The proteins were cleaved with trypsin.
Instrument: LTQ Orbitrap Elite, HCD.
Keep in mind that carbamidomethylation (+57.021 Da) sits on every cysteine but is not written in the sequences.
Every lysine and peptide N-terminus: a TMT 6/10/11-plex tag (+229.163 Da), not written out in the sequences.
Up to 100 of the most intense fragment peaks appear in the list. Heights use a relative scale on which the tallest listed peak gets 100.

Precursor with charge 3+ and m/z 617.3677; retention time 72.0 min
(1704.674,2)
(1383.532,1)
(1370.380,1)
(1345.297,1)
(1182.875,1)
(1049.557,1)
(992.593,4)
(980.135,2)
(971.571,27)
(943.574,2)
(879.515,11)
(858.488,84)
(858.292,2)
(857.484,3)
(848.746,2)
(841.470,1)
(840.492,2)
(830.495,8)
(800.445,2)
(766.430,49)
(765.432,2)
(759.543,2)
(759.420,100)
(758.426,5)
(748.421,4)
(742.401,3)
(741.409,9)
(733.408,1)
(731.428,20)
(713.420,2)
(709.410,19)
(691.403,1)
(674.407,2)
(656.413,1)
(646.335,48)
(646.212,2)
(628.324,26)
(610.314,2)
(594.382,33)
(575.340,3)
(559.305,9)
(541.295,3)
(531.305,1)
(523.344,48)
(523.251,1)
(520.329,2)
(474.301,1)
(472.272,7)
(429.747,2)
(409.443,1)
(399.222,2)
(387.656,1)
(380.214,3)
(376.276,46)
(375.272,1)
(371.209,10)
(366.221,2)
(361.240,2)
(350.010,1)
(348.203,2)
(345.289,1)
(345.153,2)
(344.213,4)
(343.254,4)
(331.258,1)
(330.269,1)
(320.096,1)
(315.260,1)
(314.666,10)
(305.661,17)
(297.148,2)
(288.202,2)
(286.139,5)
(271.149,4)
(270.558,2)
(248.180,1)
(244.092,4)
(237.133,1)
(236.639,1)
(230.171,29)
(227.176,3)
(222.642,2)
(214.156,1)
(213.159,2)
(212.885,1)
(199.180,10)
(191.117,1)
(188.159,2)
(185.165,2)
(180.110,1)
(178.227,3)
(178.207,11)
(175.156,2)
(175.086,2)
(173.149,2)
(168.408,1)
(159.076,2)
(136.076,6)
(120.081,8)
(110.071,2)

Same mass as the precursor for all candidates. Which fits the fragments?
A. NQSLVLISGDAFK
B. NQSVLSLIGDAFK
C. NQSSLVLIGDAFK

Option C: NQSSLVLIGDAFK.

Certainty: very high
What each peak is:
120.08 imm. F
185.17 int. LV-28
199.18 int. LI-28
213.16 int. LV
227.18 int. LI
230.17 tag ion
244.09 int. GDA
286.14 int. IGD
344.21 b1
376.28 y1
399.22 int. LIGD
472.27 b2
523.34 y2
531.31 a3
541.30 b3-18
559.31 b3
594.38 y3
628.32 b4-18
646.34 b4
691.40 y4-18
709.41 y4
731.43 a5
741.41 b5-18
748.42 y5-18
759.42 b5
766.43 y5
830.50 a6
858.49 b6
879.52 y6
943.57 a7
971.57 b7
992.59 y7